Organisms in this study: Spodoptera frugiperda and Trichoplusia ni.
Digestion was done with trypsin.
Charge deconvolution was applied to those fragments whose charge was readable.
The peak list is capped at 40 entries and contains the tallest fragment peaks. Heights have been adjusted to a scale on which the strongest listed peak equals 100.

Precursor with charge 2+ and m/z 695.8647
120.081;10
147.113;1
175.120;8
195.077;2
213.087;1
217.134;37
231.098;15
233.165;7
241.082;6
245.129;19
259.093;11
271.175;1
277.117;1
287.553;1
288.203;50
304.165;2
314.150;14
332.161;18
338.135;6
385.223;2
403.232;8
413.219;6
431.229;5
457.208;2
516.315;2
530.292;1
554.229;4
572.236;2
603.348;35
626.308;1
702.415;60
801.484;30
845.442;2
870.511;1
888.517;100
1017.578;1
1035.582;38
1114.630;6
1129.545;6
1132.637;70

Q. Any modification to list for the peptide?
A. No modification to report.

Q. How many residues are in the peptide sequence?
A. Number of residues: 12.

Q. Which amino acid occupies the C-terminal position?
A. Arginine, R.

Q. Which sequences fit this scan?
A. EEPFSVVSLDIR, probability 0.99

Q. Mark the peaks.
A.
m/z 120.08: Imm-F
m/z 175.12: y1
m/z 217.13: internal PF-CO
m/z 231.10: a2
m/z 241.08: b2-H2O
m/z 245.13: internal PF
m/z 259.09: b2
m/z 271.18: y2-NH3
m/z 288.20: y2
m/z 314.15: internal PFS-H2O
m/z 332.16: internal PFS
m/z 338.14: b3-H2O
m/z 385.22: y3-H2O
m/z 403.23: y3
m/z 431.23: internal PFSV
m/z 516.32: y4
m/z 572.24: b5-H2O
m/z 603.35: y5
m/z 702.42: y6
m/z 801.48: y7
m/z 870.51: y8-H2O
m/z 888.52: y8
m/z 1017.58: y9-H2O
m/z 1035.58: y9
m/z 1114.63: y10-H2O
m/z 1132.64: y10

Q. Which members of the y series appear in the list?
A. y1, y2, y3, y4, y5, y6, y7, y8, y9 and y10.

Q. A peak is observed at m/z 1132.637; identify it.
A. It is y10 at m/z 1132.637: the last 10 residues (PFSVVSLDIR), charge 1+.

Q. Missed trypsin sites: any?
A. None were missed.

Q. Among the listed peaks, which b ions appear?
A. b2.